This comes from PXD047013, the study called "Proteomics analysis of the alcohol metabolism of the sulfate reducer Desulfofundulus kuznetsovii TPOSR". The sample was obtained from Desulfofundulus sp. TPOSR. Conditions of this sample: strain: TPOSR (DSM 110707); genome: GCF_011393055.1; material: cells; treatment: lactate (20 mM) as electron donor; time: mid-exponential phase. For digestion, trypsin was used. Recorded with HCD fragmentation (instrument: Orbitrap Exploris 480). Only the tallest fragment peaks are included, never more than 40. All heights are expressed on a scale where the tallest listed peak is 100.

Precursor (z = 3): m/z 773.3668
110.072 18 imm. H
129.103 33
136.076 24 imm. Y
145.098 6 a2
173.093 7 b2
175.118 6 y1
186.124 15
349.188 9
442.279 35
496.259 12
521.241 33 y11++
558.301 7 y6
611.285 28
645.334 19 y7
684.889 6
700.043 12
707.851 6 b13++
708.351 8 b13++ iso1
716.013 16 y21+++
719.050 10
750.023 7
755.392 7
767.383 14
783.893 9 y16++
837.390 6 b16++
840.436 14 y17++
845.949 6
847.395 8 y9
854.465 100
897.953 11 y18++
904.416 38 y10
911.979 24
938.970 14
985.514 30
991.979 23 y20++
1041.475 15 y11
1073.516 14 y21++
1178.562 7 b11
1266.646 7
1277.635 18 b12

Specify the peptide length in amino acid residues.
23 amino acid residues.

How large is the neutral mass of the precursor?
2317.079 Da, found by subtracting 1.00728 from the m/z and multiplying the difference by 3.

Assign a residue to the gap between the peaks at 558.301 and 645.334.
Subtraction gives 87.033, which matches the residue mass of serine (S) (87.032).

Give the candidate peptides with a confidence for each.
ATYGMDIGRNVVHGSDSPASAGR
Probability correct: 0.90
Close rivals: none